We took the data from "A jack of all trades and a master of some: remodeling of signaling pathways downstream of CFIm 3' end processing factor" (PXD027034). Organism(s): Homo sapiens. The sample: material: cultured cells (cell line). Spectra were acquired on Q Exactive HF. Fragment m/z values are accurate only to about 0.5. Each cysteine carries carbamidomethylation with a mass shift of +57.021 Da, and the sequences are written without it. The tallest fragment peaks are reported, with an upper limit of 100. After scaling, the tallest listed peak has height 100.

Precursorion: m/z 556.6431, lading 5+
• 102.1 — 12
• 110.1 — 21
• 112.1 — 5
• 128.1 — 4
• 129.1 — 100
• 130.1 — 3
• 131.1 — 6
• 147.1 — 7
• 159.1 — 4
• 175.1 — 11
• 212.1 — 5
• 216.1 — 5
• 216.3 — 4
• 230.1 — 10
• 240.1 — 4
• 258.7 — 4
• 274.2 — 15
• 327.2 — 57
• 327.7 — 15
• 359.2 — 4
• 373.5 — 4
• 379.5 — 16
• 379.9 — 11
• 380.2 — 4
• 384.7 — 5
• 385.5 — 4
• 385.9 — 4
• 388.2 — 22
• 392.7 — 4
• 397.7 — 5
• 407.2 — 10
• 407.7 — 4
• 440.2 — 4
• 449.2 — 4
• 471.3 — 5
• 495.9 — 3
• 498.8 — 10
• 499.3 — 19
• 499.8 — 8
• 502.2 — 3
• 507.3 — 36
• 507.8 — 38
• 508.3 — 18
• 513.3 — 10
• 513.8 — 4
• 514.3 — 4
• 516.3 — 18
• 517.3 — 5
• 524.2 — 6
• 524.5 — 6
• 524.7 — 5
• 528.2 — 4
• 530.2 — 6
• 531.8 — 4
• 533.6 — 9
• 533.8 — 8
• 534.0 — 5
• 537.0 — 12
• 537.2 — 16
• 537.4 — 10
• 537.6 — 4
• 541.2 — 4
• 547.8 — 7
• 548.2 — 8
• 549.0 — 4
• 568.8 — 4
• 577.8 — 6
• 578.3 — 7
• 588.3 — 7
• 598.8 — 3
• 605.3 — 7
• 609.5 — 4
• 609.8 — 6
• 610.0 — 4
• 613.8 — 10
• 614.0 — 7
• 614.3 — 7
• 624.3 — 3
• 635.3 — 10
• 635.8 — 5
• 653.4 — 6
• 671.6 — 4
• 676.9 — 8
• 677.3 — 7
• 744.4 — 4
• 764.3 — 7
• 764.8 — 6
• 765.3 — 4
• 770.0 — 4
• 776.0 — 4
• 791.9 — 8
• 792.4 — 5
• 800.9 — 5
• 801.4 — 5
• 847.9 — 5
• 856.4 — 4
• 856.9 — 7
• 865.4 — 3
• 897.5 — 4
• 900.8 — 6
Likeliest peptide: unknown
Measured neutral mass: 2778.179 Da